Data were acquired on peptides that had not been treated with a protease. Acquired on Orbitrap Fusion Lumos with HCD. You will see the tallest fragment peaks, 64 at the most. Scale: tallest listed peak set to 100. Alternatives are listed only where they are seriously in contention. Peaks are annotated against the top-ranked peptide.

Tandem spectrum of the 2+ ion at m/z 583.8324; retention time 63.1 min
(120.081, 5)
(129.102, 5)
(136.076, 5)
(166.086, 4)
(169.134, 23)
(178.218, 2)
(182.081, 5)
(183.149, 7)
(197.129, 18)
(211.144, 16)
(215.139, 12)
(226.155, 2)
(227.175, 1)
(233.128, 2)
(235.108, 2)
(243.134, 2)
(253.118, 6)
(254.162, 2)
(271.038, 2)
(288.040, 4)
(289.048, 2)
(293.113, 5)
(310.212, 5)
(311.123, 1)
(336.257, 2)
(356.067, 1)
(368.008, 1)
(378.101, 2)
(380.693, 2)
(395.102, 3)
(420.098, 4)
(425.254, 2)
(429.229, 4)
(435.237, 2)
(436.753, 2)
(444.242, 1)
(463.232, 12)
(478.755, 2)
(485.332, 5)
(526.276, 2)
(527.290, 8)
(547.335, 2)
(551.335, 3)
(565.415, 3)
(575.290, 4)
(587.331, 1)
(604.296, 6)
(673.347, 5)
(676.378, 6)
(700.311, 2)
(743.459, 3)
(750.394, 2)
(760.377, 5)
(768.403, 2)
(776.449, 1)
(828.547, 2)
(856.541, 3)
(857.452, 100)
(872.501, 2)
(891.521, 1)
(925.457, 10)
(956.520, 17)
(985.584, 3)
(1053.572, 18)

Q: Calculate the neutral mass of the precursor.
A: The value is 1165.650 Da, the product of (m/z − 1.00728) and 2.

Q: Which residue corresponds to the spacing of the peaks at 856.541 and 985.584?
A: Observed difference: 129.043. Matching residue: glutamate (E). Residue mass: 129.043.

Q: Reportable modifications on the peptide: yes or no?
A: No, none.

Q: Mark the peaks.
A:
  182.081 y1
  311.123 y2
  604.296 y5
  857.452 y7
  429.229 y7++
  956.520 y8
  1053.572 y9
  527.290 y9++
  211.144 b2
  310.212 b3
  856.541 b8
  985.584 b9
  293.113 y2-H2O
  183.149 a2
  828.547 a8
  169.134 int. PV-CO
  197.129 int. PV
  254.162 int. PR
  547.335 int. PVPRP
  676.378 int. PRPPVE
  136.076 immonium Y

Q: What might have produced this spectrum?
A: IPVPRPPVEY
Confidence: 99%

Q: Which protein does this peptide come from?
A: Fibrillin-1 (FBN1, P35555), residues 425 to 434.

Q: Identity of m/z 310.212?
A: m/z: 310.212 | Ion: b3 | Description: the first 3 residues (IPV), charge 1+

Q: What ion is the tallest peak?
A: m/z 857.452: y7, the last 7 residues (PRPPVEY), charge 1+.